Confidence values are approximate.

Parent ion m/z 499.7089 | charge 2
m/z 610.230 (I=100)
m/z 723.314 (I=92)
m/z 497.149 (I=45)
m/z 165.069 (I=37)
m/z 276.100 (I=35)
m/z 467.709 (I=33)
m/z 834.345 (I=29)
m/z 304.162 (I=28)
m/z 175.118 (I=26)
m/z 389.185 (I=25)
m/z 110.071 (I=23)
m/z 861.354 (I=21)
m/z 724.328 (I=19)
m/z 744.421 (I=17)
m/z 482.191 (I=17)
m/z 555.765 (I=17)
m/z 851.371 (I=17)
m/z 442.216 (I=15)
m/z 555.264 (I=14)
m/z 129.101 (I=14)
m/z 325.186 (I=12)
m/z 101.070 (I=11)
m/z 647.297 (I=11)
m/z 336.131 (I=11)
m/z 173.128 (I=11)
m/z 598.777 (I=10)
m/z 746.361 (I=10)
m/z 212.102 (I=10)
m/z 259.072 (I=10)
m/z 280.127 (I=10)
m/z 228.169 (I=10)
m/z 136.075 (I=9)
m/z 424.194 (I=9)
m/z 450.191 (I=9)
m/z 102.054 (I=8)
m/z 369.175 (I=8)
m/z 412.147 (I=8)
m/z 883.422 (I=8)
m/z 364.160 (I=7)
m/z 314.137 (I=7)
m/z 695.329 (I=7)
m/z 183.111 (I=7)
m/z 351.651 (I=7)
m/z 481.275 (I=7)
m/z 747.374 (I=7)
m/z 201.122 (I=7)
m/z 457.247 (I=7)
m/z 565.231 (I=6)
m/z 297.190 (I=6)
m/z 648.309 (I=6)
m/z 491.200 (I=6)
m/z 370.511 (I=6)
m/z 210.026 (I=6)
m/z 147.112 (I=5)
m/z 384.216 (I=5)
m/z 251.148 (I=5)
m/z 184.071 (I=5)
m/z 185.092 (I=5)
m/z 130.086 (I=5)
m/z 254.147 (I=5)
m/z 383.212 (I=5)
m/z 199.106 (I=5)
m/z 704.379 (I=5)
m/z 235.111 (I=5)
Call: M[+15.9949]QIIC[+58.0055]C[+58.0055]R, almost certain
Modifications: oxidation on M1, carboxymethylation on C5 and carboxymethylation on C6
Theoretical neutral mass: 997.4031 Da
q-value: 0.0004
Source protein: Acrosomal protein SP-10 (ACRV1, P26436)
Order taken from the database: none
Ion assignments: 101.070: imm Q, 175.118: y1, 212.102: b2-64, 259.072: b2-17, 276.100: b2, 325.186: b3-64, 336.131: y2, 389.185: b3, 467.709: parent-64(2+), 497.149: y3, 610.230: y4, 723.314: y5, 834.345: y6-17, 851.371: y6

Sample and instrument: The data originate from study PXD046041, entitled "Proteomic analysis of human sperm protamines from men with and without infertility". The sample analysed here came from Homo sapiens. Sample details: material: sperm; extract: acid-extracted protamines, gel bands of protamine 1 and 2. Proteins were digested with trypsin. Mass spectrometer: Orbitrap Fusion Lumos.